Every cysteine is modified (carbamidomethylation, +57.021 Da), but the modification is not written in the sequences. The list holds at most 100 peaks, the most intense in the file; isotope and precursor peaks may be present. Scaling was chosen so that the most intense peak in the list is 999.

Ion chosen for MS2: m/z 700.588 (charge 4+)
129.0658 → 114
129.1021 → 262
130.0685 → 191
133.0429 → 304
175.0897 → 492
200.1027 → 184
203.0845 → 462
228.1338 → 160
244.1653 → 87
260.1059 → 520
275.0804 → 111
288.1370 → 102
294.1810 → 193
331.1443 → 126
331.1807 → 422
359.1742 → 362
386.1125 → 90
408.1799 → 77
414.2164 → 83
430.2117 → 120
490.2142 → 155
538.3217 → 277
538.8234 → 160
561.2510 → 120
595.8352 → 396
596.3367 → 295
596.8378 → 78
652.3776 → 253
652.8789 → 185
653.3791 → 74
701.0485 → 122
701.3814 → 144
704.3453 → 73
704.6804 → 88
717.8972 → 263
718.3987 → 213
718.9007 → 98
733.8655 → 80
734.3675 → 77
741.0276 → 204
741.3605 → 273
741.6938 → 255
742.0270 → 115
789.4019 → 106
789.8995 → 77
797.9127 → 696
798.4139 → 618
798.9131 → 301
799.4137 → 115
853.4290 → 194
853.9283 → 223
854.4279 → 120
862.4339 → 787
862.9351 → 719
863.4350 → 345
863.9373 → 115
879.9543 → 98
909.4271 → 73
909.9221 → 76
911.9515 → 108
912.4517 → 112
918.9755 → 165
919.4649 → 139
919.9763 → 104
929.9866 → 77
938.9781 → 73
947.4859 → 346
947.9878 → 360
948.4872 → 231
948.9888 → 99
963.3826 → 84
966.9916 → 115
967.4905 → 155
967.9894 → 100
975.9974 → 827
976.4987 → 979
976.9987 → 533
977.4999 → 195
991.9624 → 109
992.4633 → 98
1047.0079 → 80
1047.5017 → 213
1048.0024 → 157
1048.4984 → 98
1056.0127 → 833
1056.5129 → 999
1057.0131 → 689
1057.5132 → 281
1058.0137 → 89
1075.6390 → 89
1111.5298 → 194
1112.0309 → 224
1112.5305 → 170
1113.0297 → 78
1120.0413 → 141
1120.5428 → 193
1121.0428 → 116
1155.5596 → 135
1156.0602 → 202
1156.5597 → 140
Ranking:
1. MAGVMAQCGGLECMLN(+0.98)RLAGIRDFK: confident
Molecular formula: C116H195N35O35S5
Bonds covered: 16 of 24
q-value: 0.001
Precursor neutral mass: 2798.323 Da
Ion assignments: 129.07 is internal AG, 129.10 is y1-H2O, 133.04 is C(cam) immonium, 175.09 is a2, 200.10 is internal AQ, 203.08 is b2, 228.13 is internal AGV, 260.11 is b3, 275.08 is internal CGG, 288.14 is internal GVM, 294.18 is y2, 331.14 is internal MAQ, 331.18 is a4, 359.17 is b4, 430.21 is internal VMAQ, 490.21 is b5, 538.32 is y9^2, 538.82 is y9^2+i, 561.25 is b6, 595.84 is y10^2, 596.34 is y10^2+i, 596.84 is y10^2+2i, 652.38 is y11^2, 652.88 is y11^2+i, 653.38 is y11^2+2i, 704.35 is y18^3, 704.68 is y18^3+i, 717.90 is y12^2, 718.40 is y12^2+i, 718.90 is y12^2+2i, 789.40 is y13-NH3^2, 789.90 is y13-NH3^2+i, 797.91 is y13^2, 798.41 is y13^2+i, 798.91 is y13^2+2i, 799.41 is y13^2+3i, 853.43 is y14-H2O^2, 853.93 is y14-NH3^2, 854.43 is y14-NH3^2+i, 862.43 is y14^2, 862.94 is y14^2+i, 863.44 is y14^2+2i, 863.94 is y14^2+3i, 918.98 is y15^2, 938.98 is y16-NH3^2, 947.49 is y16^2, 947.99 is y16^2+i, 948.49 is y16^2+2i, 948.99 is y16^2+3i, 963.38 is b10, 966.99 is y17-H2O^2, 967.49 is y17-NH3^2, 967.99 is y17-NH3^2+i, 976.00 is y17^2, 976.50 is y17^2+i, 977.00 is y17^2+2i, 977.50 is y17^2+3i, 1047.01 is y18-H2O^2, 1047.50 is y18-NH3^2, 1048.00 is y18-NH3^2+i, 1048.50 is y18-NH3^2+2i, 1056.01 is y18^2, 1056.51 is y18^2+i, 1057.01 is y18^2+2i, 1057.51 is y18^2+3i, 1075.64 is y9, 1111.53 is y19-NH3^2, 1112.03 is y19-NH3^2+i, 1112.53 is y19-NH3^2+2i, 1113.03 is y19-NH3^2+3i, 1120.04 is y19^2, 1120.54 is y19^2+i, 1121.04 is y19^2+2i, 1155.56 is y20^2, 1156.06 is y20^2+i, 1156.56 is y20^2+2i

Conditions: Enzyme: trypsin. Precursors were fragmented using HCD; instrument: Orbitrap Exploris 480.